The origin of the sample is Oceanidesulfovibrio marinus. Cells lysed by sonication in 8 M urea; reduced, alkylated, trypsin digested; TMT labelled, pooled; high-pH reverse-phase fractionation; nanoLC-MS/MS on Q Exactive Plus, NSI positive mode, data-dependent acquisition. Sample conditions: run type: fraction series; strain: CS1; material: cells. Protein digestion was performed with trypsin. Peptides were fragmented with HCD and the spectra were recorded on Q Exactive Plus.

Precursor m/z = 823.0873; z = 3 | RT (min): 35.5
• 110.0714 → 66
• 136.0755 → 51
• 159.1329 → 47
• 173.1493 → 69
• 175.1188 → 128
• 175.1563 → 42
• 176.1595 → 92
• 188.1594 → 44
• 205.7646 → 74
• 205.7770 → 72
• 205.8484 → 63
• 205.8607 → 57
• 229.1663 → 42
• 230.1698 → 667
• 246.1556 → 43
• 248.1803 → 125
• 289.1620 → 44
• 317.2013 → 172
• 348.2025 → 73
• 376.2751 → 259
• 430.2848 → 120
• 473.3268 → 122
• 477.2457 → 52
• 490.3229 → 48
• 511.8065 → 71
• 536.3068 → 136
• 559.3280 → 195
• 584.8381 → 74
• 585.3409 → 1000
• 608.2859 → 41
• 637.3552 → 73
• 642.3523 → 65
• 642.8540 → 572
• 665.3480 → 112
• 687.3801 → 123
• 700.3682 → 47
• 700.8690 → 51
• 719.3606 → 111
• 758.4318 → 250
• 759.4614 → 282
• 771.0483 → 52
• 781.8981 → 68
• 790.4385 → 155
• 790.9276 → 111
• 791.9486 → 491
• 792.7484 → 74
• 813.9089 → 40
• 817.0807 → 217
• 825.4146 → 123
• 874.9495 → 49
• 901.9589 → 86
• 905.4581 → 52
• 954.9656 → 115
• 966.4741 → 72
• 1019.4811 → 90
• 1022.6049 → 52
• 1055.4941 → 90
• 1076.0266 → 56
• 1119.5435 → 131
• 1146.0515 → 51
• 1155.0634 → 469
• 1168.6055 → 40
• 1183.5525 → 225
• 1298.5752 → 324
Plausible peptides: {"[+229.1629]-SLEC[+57.0215]VSYDDFK[+229.1629]EC[+57.0215]K[+229.1629]": "99%"}
Chemical formula: C99[13C]12H174N21[15N]3O34S2
Error: +0.9 ppm
Intensity explained: 57%
Cleavages seen: 13 of 13
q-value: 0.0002
Precursor neutral mass: 2466.240 Da
Assignments: [(376.2751, "y1"), (536.3068, "y2"), (665.3480, "y3"), (1022.6049, "y4"), (511.8065, "y4++"), (585.3409, "y5++"), (642.8540, "y6++"), (700.3682, "y7++"), (781.8981, "y8++"), (825.4146, "y9++"), (874.9495, "y10++"), (954.9656, "y11++"), (1019.4811, "y12++"), (1076.0266, "y13++"), (317.2013, "b1"), (430.2848, "b2"), (559.3280, "b3"), (719.3606, "b4"), (905.4581, "b6"), (1183.5525, "b8"), (1298.5752, "b9"), (901.9589, "b11++"), (966.4741, "b12++"), (817.0807, "parent-H2O+++"), (136.0755, "immonium Y"), (230.1698, "cleaved tag"), (700.8690, "y7++ isotope")]